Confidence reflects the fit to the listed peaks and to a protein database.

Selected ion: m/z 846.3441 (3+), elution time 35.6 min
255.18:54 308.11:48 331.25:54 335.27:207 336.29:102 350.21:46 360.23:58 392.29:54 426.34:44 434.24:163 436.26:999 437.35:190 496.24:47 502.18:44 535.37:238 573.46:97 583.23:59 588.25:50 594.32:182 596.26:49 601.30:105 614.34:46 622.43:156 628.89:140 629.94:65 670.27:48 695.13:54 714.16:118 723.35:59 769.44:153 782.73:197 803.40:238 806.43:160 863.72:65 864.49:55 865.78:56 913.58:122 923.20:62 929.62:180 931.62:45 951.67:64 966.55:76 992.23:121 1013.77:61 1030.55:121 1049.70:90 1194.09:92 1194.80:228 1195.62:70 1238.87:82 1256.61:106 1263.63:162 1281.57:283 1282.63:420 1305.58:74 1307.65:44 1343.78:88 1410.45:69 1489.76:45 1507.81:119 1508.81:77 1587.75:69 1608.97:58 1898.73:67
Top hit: [+304.2054]-EC[+57.0215]PDGSDESPETC[+57.0215]M[+15.9949]SVTC[+57.0215]R
Probability: 99%
Monoisotopic mass: 2536.0129 Da | Precursor error: -1.0 ppm | Bonds covered: 13 of 18 | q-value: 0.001 | From protein: Low-density lipoprotein receptor (Ldlr, P35952) | Location: 51-69
What each peak is:
m/z 436.26: y_3
m/z 1281.57: b_9
m/z 535.37: y_4
m/z 335.27: y_2
m/z 437.35: y_3 M+1
m/z 594.32: b_2
m/z 929.62: y_7
m/z 434.24: b_1
m/z 1263.63: b_9-18
m/z 806.43: b_4
m/z 622.43: y_5
m/z 769.44: y_6
m/z 628.89: y_10(2+)
m/z 1030.55: y_8
m/z 1507.81: b_11
m/z 1256.61: y_10
m/z 1343.78: y_11
m/z 1508.81: b_11 M+1
m/z 1587.75: y_13
m/z 1489.76: b_11-18

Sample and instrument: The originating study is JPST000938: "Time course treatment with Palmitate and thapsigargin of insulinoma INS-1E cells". The sample was taken from Rattus rattus. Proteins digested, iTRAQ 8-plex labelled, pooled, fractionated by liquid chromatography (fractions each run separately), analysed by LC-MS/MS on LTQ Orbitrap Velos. Recorded for this sample: material: INS-1E insulinoma cells; strain: INS-1E. Digested with trypsin. Peptides were fragmented with CID and the spectra were recorded on LTQ Orbitrap Velos. The fragment scans are low resolution (about ±0.5 m/z).